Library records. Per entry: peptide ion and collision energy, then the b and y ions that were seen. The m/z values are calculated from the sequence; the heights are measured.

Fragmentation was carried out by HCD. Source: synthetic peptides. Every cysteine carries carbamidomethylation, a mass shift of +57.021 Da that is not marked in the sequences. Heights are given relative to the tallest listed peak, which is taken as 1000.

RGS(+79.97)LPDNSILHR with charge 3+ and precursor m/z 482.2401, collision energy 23
156.593 (40) y2^2, 175.119 (120) y1, 213.135 (100) y3^2, 214.130 (50) b2
269.677 (110) y4^2, 312.178 (250) y2, 313.193 (130) y5^2, 353.650 (10) b6^2
370.214 (290) y6^2, 381.128 (30) b3, 410.671 (40) b7^2, 425.262 (1000) y3
454.187 (300) b8^2, 494.212 (110) b4, 510.729 (20) b9^2, 532.796 (80) y9^2
538.346 (330) y4, 625.378 (250) y5, 635.801 (70) b11^2, 644.806 (30) y11^2
706.292 (230) b6, 739.421 (80) y6, 820.335 (120) b7, 854.448 (50) y7
907.367 (230) b8, 1020.451 (40) b9, 1133.535 (20) b10

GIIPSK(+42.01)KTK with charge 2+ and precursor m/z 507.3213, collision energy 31
147.113 (10) y1, 171.113 (180) b2, 248.160 (10) y2, 284.197 (60) b3
365.727 (480) y6^2, 376.255 (20) y3, 422.269 (130) y7^2, 546.361 (30) y4
633.393 (70) y5, 730.446 (1000) y6, 843.530 (90) y7

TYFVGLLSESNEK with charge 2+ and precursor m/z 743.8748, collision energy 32
147.113 (20) y1, 265.118 (860) b2, 276.155 (20) y2, 390.198 (80) y3
412.187 (440) b3, 477.230 (210) y4, 511.255 (20) b4, 568.277 (30) b5
606.273 (110) y5, 681.361 (20) b6, 693.305 (450) y6, 806.389 (420) y7
919.473 (150) y8, 976.495 (1000) y9, 1075.563 (410) y10, 1222.631 (310) y11

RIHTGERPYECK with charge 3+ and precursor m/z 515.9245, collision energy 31
147.113 (120) y1, 204.129 (30) b3^2, 254.653 (10) b4^2, 307.143 (330) y2
347.685 (20) b6^2, 348.655 (10) y5^2, 407.251 (50) b3, 425.736 (110) b7^2
426.705 (30) y6^2, 555.794 (80) b9^2, 565.320 (10) b5, 570.261 (20) y9^2
620.315 (1000) b10^2, 638.791 (30) y10^2, 694.363 (20) b6, 695.333 (40) y11^2
696.302 (80) y5, 700.330 (210) b11^2, 1038.467 (20) y8

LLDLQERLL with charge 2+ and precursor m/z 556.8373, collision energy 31
227.175 (170) b2, 342.202 (200) b3, 401.287 (40) y3, 530.330 (150) y4
658.388 (270) y5, 771.472 (290) y6, 868.489 (60) b7, 886.499 (1000) y7
981.573 (20) b8, 999.583 (180) y8